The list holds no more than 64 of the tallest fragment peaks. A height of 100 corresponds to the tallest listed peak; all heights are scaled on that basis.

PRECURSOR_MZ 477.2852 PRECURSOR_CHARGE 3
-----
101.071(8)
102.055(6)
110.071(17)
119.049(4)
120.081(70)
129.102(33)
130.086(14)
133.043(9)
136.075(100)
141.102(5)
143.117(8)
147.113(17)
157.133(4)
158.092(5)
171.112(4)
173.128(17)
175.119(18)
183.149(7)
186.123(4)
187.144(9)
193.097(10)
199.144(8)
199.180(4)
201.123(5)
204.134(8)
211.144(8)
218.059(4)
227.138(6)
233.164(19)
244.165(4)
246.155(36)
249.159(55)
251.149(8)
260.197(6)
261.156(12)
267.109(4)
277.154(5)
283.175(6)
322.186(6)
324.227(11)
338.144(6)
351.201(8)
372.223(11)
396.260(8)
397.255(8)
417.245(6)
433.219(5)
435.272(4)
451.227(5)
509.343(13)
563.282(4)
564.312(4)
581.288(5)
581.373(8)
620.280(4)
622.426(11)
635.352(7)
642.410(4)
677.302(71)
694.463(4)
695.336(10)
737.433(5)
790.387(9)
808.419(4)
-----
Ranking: {"(+57.02)-KPILILNTEGFK": "moderate, 75%", "K(+57.02)PILILNTEGFK": "very weak, 15%"}
Peak labels, assuming the first:
ion	m/z
Imm-E	102.055
Imm-F	120.081
y1-H2O	129.102
y1-NH3	130.086
y1	147.113
b1	186.123
y2-NH3	277.154
b2	283.175
internal PIL	324.227
y3	351.201
b3	396.260
b4	509.343
y5-H2O	563.282
y5	581.288
b5	622.426
y6	695.336
y7	808.419

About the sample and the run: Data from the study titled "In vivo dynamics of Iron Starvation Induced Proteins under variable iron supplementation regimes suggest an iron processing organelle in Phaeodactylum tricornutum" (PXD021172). Organism of origin: Phaeodactylum tricornutum. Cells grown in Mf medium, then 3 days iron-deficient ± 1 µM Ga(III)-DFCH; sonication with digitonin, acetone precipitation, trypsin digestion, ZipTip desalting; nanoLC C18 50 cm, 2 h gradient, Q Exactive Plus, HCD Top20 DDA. Protein digestion was performed with trypsin. Instrument used: Q Exactive Plus.